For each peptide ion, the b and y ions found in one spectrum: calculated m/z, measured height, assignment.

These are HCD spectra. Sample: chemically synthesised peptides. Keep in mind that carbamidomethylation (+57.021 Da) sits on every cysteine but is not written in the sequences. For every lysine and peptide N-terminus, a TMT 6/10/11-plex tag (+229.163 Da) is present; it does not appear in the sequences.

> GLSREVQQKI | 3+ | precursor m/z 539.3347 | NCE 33
287.192 1818 <b1>, 322.208 3635 <b4^2+>, 373.242 2727 <y4^2+>, 386.729 4546 <b5^2+>
400.276 4546 <b2>, 436.264 1818 <b6^2+>, 487.308 4546 <b3>, 489.360 10000 <y2>
500.293 1818 <b7^2+>, 564.322 1818 <b8^2+>, 608.864 2727 <y8^2+>, 617.418 10000 <y3>
665.406 3635 <y9^2+>, 745.477 6362 <y4>, 844.545 2727 <y5>

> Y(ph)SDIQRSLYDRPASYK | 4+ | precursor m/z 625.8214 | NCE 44
376.276 6001 <y1>, 397.734 500 <y5^2+>, 473.200 1400 <b1>, 475.785 3201 <y6^2+>
528.961 400 <y11^3+>, 536.755 1100 <b6^2+>, 539.339 2200 <y2>, 560.232 300 <b2>
569.608 300 <b11^3+>, 571.648 500 <y12^3+>, 580.271 300 <b7^2+>, 609.342 4500 <y13^3+>
614.830 1400 <y8^2+>, 626.371 7402 <y3>, 636.813 400 <b8^2+>, 671.372 900 <y9^2+>
675.259 10000 <b3>, 697.408 1600 <y4>, 714.888 2700 <y10^2+>, 718.345 700 <b9^2+>
775.858 2000 <b10^2+>, 788.343 1400 <b4>, 794.461 3501 <y5>, 916.401 500 <b5>

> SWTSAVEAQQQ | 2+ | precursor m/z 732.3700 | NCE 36
147.076 6899 <y1>, 275.135 1200 <y2>, 317.202 1200 <b1>, 503.282 1400 <b2>
604.329 1899 <b3>, 691.361 3899 <b4>, 762.398 10000 <b5>, 861.467 5698 <b6>
990.509 5801 <b7>, 1061.547 1899 <b8>, 1189.605 700 <b9>

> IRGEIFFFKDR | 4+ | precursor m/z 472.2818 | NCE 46
175.119 10000 <y1>, 250.181 1200 <b2^2+>, 278.692 500 <b3^2+>, 290.146 700 <y2>
324.206 200 <y3^2+>, 343.213 5801 <b4^2+>, 343.254 1899 <b1>, 397.740 800 <y4^2+>
399.755 1700 <b5^2+>, 471.274 1700 <y5^2+>, 473.290 3000 <b6^2+>, 499.355 200 <b2>
515.291 200 <y10^3+>, 544.808 1600 <y6^2+>, 546.824 1000 <b7^2+>, 556.377 100 <b3>
571.336 500 <b10^3+>, 601.350 600 <y7^2+>, 620.358 800 <b8^2+>, 685.419 900 <b4>
694.382 400 <y9^2+>, 794.472 100 <y4>, 798.503 600 <b5>, 941.541 200 <y5>
945.572 500 <b6>, 1092.640 200 <b7>, 1239.709 100 <b8>

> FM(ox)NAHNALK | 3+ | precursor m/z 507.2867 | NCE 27
376.276 6401 <y1>, 377.239 400 <b1>, 406.253 2200 <y5^2+>, 423.710 2600 <b5^2+>
441.772 200 <y6^2+>, 480.732 4600 <b6^2+>, 489.360 6499 <y2>, 516.250 2000 <b7^2+>
524.274 900 <b2>, 560.397 7402 <y3>, 572.311 200 <y8^2+>, 572.792 300 <b8^2+>
638.317 3501 <b3>, 674.440 10000 <y4>, 709.354 5298 <b4>, 811.499 900 <y5>
846.413 400 <b5>